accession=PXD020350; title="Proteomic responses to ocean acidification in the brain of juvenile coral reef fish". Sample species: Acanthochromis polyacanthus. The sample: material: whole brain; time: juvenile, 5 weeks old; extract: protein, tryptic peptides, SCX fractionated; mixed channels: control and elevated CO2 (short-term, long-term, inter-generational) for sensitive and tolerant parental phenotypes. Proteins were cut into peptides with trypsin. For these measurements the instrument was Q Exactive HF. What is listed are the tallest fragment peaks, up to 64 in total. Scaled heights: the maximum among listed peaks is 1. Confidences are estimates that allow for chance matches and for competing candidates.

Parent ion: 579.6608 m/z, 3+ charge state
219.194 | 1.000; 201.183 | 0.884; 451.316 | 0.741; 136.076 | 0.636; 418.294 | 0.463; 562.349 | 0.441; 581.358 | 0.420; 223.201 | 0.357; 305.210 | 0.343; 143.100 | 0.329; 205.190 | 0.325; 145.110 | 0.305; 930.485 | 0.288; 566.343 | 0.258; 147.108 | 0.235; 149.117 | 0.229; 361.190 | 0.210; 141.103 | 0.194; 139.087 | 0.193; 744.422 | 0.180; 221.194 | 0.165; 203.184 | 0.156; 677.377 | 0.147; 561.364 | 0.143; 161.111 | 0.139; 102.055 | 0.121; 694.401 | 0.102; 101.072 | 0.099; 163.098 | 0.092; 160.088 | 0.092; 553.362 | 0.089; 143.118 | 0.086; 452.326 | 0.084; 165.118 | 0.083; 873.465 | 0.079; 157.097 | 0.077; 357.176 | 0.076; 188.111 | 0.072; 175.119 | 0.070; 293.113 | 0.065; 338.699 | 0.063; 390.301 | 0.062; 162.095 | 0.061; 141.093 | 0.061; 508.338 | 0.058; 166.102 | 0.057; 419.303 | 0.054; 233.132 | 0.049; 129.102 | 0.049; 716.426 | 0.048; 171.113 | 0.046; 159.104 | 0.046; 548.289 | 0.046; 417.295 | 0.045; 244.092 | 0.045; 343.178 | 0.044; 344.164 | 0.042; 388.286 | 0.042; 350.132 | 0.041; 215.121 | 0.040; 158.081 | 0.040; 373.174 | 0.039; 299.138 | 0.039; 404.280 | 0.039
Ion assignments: {"immonium Q": 101.072, "immonium E": 102.055, "immonium Y": 136.076, "cleaved tag": 305.210, "y(3)-H2O²⁺": 338.699, "internal YEG": 350.132, "internal LQD": 357.176, "a(1)": 390.301, "b(1)": 418.294, "y(1)": 451.316, "a(2)": 553.362, "y(2)": 566.343, "b(2)": 581.358, "y(3)-NH3": 677.377, "y(3)": 694.401, "a(3)": 716.426, "b(3)": 744.422, "b(4)": 873.465, "b(5)": 930.485}
What it could be:
1. [iTRAQ8plex]-LYYEGLQDK[iTRAQ8plex]: 0.99
Modifications: an iTRAQ 8-plex tag on the N-terminus and an iTRAQ 8-plex tag on K9
Molecular formula: C66[13C]14H125N17[15N]2O23
Calculated monoisotopic mass: 1735.9606 Da
Mass error: -0.0 ppm
Share of listed intensity explained: 38%
Bonds covered: 8 of 8
From protein: Hepatocyte growth factor-regulated tyrosine kinase substrate (A0A3Q1F848)
Stretches of unproven order: none